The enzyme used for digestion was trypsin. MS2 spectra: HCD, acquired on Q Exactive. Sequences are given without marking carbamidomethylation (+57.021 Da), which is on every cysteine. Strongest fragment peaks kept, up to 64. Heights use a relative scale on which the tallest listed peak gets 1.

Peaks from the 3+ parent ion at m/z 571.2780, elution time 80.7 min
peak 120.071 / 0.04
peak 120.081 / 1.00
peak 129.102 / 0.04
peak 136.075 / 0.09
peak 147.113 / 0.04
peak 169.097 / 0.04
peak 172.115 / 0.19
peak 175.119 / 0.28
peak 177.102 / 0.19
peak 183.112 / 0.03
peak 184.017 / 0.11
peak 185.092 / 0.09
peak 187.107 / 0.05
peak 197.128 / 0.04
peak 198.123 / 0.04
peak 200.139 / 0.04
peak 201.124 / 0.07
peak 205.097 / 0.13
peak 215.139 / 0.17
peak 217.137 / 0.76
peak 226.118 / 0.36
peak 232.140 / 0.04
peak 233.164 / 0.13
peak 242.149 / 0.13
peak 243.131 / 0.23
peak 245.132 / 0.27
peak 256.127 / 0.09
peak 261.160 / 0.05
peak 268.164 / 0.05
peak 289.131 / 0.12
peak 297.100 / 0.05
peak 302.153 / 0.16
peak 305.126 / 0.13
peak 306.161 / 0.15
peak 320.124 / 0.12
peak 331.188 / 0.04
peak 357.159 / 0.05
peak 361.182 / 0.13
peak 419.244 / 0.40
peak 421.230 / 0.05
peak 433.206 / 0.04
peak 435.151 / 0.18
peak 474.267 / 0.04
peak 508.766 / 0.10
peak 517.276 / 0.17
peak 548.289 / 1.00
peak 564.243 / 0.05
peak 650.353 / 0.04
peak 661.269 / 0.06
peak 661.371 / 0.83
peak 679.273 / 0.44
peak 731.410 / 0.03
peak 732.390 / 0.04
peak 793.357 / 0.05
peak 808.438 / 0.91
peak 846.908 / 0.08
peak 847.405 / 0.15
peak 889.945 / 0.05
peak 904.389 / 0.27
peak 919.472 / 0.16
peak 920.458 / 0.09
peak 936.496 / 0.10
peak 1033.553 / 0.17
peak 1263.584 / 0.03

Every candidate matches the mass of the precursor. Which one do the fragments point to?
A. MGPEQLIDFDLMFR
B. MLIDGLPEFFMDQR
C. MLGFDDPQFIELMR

MLGFDDPQFIELMR, labeled C. Counting the matched b and y ions gives 1 for A, 2 for B and 16 for C.

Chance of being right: 0.99
Interpreted peaks:
imm(F)	120.081
y1	175.119
internal GF-CO	177.102
internal PQ-CO	198.123
internal GF	205.097
a2	217.137
internal PQ	226.118
internal FI-CO	233.164
b2	245.132
internal FI	261.160
y2-NH3	289.131
b3	302.153
y2	306.161
internal GFD	320.124
y5++	331.188
y3	419.244
internal LGFD	433.206
internal GFDD	435.151
y8-NH3++	508.766
y8++	517.276
y4	548.289
b5	564.243
b6-H2O	661.269
y5	661.371
b6	679.273
y6	808.438
b8	904.389
y7-NH3	919.472
y7	936.496
y8	1033.553
y10	1263.584